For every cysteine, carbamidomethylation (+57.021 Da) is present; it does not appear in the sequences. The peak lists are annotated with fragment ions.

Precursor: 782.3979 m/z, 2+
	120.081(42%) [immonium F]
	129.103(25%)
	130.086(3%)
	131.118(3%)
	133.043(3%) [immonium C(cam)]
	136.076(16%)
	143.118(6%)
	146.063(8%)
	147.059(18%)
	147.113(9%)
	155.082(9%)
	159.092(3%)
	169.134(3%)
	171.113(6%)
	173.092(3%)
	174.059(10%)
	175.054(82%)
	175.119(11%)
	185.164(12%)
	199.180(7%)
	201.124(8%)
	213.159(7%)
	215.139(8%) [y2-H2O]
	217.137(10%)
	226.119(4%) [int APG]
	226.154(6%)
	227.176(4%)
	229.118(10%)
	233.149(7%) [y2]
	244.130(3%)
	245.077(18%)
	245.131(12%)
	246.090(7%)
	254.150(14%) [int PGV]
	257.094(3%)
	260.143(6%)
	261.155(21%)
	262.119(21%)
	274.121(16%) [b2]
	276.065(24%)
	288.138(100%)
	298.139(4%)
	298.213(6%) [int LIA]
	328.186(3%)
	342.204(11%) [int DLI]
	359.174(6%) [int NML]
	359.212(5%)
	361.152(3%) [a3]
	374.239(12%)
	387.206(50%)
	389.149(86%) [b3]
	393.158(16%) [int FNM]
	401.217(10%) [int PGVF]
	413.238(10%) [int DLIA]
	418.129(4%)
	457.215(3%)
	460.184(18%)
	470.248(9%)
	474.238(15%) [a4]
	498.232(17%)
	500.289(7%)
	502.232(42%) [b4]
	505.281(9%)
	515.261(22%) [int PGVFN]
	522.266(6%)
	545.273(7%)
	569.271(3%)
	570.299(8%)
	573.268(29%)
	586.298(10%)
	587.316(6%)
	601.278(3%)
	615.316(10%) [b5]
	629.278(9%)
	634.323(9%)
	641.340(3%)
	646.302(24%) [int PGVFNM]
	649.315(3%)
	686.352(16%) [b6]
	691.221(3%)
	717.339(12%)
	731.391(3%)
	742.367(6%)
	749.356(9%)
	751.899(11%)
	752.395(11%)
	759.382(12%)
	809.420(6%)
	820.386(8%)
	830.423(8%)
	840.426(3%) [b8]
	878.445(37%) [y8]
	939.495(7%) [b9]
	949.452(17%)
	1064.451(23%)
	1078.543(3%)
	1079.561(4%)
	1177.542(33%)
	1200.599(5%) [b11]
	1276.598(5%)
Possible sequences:
* ICDLIAPGVFNMLT	near certain, 99%
PTMs: only the fixed ones | Mass error: -1.5 ppm | Matched intensity: 32% | Bonds covered: 9 of 13 | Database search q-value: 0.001 | Taxon: Nematostella vectensis | Stretches of unproven order: I1-C2, P7-G8, F10-N11, L13-T14

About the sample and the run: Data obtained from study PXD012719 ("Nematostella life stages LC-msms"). The sample derives from Nematostella vectensis. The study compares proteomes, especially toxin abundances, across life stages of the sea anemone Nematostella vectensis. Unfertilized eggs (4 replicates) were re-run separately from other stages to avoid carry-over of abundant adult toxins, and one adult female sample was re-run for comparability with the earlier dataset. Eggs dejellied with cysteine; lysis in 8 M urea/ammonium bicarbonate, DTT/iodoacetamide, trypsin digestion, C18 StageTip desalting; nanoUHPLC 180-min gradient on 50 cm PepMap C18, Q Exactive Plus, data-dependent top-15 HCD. Digestion enzyme: trypsin. The peptide ions were fragmented by HCD.